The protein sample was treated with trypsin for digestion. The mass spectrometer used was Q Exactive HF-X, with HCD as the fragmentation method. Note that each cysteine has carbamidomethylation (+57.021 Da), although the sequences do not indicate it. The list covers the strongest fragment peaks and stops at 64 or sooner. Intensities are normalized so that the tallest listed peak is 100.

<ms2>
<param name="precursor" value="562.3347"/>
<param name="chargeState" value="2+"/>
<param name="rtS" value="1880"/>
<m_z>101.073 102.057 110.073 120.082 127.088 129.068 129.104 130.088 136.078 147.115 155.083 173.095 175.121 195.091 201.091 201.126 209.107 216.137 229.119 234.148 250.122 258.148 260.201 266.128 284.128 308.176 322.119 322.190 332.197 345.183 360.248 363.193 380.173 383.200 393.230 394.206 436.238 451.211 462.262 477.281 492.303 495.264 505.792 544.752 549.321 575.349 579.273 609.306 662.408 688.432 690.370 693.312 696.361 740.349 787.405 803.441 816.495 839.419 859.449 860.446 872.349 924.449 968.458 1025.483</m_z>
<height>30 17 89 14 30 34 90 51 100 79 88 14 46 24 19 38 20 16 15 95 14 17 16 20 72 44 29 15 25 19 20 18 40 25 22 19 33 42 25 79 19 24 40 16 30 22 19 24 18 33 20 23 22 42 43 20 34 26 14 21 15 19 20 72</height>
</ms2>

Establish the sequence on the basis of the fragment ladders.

For precursor m/z 562.3347 and charge 2+: neutral mass 1122.655 Da.

y series, read from the C-terminus, beginning at water plus a proton (19.018):
y1 147.115: +128.097 = K
y2 234.148: +87.033 = S
y3 363.193: +129.045 = E
y4 462.262: +99.069 = V
y5 575.349: +113.087 = L/I
y6 688.432: +113.083 = L/I
y7 816.495: +128.063 = Q
Difference between MH+ and the last y ion: 307.17 = a stretch of undetermined residues

Start at 1.007 (a proton) and follow the b series from the N-terminus:
b? 308.176: +307.169 = a stretch of undetermined residues
b? 436.238: +128.062 = Q
b? 549.321: +113.083 = L/I
b? 662.408: +113.087 = L/I

These singly charged ions give only part of the sequence: [gap 307.169]QLLVESK. L is written for L/I.

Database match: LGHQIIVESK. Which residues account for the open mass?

Gap 307.169 -> LGH (307.164)
The peptide's calculated mass is 1122.640 Da.

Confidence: very high, 99%
Peak labels:
* 147.115 = y1
* 234.148 = y2
* 363.193 = y3
* 462.262 = y4
* 575.349 = y5
* 688.432 = y6
* 816.495 = y7
* 477.281 = y8²⁺
* 505.792 = y9²⁺
* 308.176 = b3
* 436.238 = b4
* 549.321 = b5
* 662.408 = b6
* 129.104 = y1-H2O
* 130.088 = y1-NH3
* 216.137 = y2-H2O
* 345.183 = y3-H2O
* 492.303 = internal HQII
* 101.073 = imm(Q)
* 102.057 = imm(E)
* 110.073 = imm(H)